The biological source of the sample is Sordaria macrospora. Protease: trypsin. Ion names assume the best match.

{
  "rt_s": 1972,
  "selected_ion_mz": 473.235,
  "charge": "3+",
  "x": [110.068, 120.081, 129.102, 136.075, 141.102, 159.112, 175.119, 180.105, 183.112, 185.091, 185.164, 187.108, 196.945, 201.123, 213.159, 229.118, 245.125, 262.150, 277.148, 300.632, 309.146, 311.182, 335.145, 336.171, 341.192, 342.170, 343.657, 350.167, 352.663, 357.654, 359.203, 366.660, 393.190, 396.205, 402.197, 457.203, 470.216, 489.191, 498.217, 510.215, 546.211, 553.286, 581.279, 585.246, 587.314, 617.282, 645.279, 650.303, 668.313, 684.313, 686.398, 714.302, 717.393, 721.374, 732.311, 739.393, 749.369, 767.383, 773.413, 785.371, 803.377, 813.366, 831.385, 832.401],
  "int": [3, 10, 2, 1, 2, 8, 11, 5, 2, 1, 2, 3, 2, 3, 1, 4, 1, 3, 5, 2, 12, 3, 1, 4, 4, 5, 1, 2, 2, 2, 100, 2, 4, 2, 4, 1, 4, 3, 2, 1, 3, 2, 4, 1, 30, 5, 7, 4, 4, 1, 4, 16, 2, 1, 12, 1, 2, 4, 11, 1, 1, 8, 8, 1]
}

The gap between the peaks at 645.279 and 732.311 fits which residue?
A residue mass of 87.032, that of serine (S), matches the observed gap of 87.032.

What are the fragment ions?
175.119 is y1 +R | 262.150 is y2 +S | 359.203 is y3 +P | 180.105 is y3 2+ | 587.314 is y5 +LD | 773.413 is y7 +SV | 489.191 is b4 | 546.211 is b5 +G | 645.279 is b6 +V | 732.311 is b7 +S | 366.660 is b7 2+ | 831.385 is b8 +V | 245.125 is y2-NH3 | 341.192 is y3-H2O | 457.203 is y4-NH3 | 581.279 is b6-CH4SO | 668.313 is b7-CH4SO | 714.302 is b7-H2O | 357.654 is b7-H2O 2+ | 767.383 is b8-CH4SO | 813.366 is b8-H2O | 617.282 is a6 | 159.112 is int. VS-CO | 185.091 is int. PS | 185.164 is int. VL-CO | 187.108 is int. VS | 201.123 is int. LD-CO | 213.159 is int. VL | 229.118 is int. LD | 120.081 is imm. F

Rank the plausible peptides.
FGHM(ox)GVSVLDPSR
Probability correct: 99%
Alternatives: none close

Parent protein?
alanine--glyoxylate transaminase (SMACR_02504, A0A8S8ZFM6), residues 413 to 425.

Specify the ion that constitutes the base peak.
m/z 359.203, ion y3, the last 3 residues (PSR), charge 1+.